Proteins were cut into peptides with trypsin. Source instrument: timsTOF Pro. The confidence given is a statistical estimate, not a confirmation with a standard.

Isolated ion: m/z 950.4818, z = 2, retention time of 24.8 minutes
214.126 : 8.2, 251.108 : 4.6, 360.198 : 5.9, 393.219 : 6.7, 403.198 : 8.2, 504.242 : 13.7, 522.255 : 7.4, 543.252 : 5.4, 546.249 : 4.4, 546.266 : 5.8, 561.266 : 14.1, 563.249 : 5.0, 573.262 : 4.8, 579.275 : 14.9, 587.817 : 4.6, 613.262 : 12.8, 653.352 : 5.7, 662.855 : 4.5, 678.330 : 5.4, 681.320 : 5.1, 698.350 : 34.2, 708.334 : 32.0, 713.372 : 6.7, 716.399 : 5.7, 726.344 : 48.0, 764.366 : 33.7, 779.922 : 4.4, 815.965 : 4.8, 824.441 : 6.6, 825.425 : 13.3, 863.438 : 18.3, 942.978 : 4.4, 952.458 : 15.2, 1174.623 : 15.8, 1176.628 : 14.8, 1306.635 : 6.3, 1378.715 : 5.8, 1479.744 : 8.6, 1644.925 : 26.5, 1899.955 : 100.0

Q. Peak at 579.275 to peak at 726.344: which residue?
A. The gap comes to 147.069. The residue that fits is phenylalanine (F), residue mass 147.068.

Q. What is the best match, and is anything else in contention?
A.
1. SYGITGFPTLVFADAQGR | 0.99

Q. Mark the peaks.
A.
* 251.108 = b2
* 360.198 = y3
* 403.198 = b4-H2O
* 504.242 = b5-H2O
* 522.255 = b5
* 546.266 = y5
* 561.266 = b6-H2O
* 579.275 = b6
* 587.817 = y11²⁺
* 698.350 = a7
* 708.334 = b7-H2O
* 726.344 = b7
* 764.366 = y7
* 825.425 = y16²⁺
* 863.438 = y8
* 1174.623 = y11
* 1378.715 = y13
* 1479.744 = y14
* 1899.955 = precursor

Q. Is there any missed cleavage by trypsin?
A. Missed sites: 0.